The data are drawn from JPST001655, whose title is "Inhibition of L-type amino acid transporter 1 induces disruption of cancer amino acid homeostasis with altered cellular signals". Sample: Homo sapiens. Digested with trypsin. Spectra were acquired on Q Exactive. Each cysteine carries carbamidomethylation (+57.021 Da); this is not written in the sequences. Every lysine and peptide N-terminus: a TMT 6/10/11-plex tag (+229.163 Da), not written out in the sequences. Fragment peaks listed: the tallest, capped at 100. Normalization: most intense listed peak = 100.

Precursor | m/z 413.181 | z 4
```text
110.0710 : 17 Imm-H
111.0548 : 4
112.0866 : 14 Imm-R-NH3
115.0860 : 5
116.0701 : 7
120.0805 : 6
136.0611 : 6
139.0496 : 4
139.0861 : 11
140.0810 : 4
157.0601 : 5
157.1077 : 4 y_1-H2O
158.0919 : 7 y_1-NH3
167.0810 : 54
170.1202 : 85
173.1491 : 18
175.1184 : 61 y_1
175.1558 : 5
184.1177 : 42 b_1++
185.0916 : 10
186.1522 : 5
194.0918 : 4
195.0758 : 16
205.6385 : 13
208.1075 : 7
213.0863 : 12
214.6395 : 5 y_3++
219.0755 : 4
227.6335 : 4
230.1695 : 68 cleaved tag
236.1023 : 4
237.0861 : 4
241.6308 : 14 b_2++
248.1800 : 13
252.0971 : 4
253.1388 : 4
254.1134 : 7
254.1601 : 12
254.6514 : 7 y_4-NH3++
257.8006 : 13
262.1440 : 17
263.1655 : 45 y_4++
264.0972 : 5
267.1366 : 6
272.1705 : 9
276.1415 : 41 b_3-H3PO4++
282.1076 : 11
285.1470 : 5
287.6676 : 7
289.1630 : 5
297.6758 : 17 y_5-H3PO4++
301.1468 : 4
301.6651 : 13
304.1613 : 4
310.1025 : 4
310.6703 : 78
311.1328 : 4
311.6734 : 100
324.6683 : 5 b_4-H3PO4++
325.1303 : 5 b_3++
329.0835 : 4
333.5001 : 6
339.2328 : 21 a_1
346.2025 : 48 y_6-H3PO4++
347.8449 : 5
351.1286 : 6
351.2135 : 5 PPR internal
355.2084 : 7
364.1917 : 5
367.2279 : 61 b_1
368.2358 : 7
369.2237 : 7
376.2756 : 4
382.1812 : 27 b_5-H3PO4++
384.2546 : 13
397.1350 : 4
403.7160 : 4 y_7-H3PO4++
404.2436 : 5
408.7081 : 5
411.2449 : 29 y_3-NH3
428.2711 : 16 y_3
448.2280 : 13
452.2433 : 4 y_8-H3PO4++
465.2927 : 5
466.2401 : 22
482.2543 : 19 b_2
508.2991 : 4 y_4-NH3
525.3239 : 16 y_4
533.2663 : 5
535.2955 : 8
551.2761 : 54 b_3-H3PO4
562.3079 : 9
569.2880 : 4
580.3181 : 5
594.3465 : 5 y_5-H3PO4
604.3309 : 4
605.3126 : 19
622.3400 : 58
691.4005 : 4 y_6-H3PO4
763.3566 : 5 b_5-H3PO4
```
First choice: HDS[+79.9663]PDPS[+79.9663]PPRR (prob. 99%)
Modified residues: phosphorylation on S3 and phosphorylation on S7; Matched intensity: 44%; From protein: BUD13 homolog (BUD13, Q9BRD0); Taxon: Homo sapiens